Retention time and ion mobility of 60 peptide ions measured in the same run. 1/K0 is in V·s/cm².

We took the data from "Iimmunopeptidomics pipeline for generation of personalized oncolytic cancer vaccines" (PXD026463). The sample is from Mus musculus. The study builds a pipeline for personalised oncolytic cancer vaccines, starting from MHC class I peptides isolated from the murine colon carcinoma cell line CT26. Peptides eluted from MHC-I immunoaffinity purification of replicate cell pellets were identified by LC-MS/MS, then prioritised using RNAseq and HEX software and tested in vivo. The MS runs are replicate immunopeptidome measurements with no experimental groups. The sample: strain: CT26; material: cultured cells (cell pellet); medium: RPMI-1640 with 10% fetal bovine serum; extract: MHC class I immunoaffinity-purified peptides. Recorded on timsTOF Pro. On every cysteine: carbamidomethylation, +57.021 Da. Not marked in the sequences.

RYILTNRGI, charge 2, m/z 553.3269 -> 1/K0 0.916, RT 13.4 min
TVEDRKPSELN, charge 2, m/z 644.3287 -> 1/K0 0.950, RT 9.7 min
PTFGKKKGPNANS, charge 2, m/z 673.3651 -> 1/K0 1.003, RT 9.2 min
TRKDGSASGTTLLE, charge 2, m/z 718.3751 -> 1/K0 1.013, RT 11.4 min
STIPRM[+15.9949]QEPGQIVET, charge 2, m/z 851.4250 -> 1/K0 1.084, RT 15.5 min
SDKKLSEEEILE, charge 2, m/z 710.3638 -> 1/K0 1.015, RT 15.1 min
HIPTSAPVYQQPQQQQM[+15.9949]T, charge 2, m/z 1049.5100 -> 1/K0 1.205, RT 14.6 min
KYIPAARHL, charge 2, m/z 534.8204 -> 1/K0 0.898, RT 9.6 min
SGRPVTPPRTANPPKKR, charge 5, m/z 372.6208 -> 1/K0 0.771, RT 3.2 min
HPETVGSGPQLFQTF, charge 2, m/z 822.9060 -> 1/K0 1.067, RT 23.8 min
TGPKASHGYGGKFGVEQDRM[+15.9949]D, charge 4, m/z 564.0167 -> 1/K0 0.910, RT 10.0 min
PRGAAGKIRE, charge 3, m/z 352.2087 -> 1/K0 0.748, RT 9.0 min
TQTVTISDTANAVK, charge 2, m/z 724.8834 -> 1/K0 1.028, RT 14.8 min
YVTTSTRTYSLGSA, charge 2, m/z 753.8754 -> 1/K0 1.043, RT 15.2 min
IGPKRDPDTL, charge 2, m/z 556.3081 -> 1/K0 0.892, RT 10.9 min
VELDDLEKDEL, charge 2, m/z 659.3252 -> 1/K0 0.960, RT 22.5 min
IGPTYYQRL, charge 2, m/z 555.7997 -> 1/K0 0.901, RT 16.8 min
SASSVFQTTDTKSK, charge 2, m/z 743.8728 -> 1/K0 1.073, RT 10.6 min
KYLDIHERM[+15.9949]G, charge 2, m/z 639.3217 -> 1/K0 0.961, RT 10.1 min
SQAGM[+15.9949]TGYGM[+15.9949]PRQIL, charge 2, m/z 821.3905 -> 1/K0 1.086, RT 15.8 min
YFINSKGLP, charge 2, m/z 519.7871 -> 1/K0 0.868, RT 19.7 min
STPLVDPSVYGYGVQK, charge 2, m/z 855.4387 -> 1/K0 1.102, RT 21.3 min
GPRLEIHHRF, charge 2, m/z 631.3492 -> 1/K0 0.963, RT 10.9 min
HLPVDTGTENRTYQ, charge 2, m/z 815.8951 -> 1/K0 1.066, RT 12.6 min
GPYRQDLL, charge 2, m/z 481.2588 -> 1/K0 0.847, RT 15.8 min
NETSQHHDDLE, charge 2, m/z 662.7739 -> 1/K0 0.949, RT 10.3 min
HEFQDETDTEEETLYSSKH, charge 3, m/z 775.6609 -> 1/K0 1.009, RT 14.5 min
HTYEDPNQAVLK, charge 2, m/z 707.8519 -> 1/K0 1.006, RT 12.0 min
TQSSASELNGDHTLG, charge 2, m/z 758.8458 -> 1/K0 1.042, RT 13.2 min
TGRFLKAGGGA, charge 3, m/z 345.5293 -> 1/K0 0.684, RT 8.3 min
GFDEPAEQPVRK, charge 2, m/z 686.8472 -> 1/K0 1.009, RT 14.6 min
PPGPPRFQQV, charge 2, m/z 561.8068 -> 1/K0 0.903, RT 15.4 min
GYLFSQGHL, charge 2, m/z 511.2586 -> 1/K0 0.890, RT 20.1 min
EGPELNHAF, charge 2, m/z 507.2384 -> 1/K0 0.829, RT 16.3 min
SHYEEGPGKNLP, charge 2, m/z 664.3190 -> 1/K0 0.963, RT 11.2 min
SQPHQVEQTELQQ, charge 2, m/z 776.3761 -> 1/K0 1.051, RT 11.4 min
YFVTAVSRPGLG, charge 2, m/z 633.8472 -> 1/K0 0.941, RT 19.4 min
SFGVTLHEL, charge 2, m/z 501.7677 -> 1/K0 0.873, RT 21.5 min
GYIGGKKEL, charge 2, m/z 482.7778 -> 1/K0 0.886, RT 9.8 min
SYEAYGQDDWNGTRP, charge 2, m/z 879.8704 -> 1/K0 1.088, RT 16.7 min
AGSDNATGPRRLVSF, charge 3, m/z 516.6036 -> 1/K0 0.793, RT 15.8 min
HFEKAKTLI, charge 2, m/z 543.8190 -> 1/K0 0.927, RT 11.1 min
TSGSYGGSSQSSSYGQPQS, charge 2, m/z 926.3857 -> 1/K0 1.107, RT 11.9 min
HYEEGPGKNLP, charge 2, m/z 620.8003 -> 1/K0 0.942, RT 11.0 min
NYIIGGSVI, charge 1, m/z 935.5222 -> 1/K0 1.116, RT 25.2 min
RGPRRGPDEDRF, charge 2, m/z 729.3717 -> 1/K0 0.967, RT 3.2 min
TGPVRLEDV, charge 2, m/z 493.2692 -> 1/K0 0.826, RT 16.0 min
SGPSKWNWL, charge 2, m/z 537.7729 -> 1/K0 0.866, RT 22.1 min
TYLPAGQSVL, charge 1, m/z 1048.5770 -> 1/K0 1.134, RT 22.9 min
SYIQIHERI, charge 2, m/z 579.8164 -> 1/K0 0.966, RT 15.3 min
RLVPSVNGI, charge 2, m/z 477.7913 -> 1/K0 0.824, RT 19.5 min
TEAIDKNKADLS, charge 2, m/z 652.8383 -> 1/K0 0.961, RT 10.2 min
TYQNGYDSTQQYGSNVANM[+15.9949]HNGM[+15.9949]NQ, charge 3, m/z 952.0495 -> 1/K0 1.017, RT 13.6 min
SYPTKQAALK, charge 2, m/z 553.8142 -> 1/K0 0.907, RT 8.9 min
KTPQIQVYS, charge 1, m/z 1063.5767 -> 1/K0 1.186, RT 15.6 min
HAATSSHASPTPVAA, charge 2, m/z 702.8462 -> 1/K0 1.007, RT 9.0 min
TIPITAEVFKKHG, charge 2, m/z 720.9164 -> 1/K0 1.081, RT 15.9 min
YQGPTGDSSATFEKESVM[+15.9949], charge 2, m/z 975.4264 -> 1/K0 1.164, RT 15.8 min
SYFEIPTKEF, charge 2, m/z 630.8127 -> 1/K0 0.946, RT 23.8 min
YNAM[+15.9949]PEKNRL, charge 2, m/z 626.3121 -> 1/K0 0.958, RT 9.9 min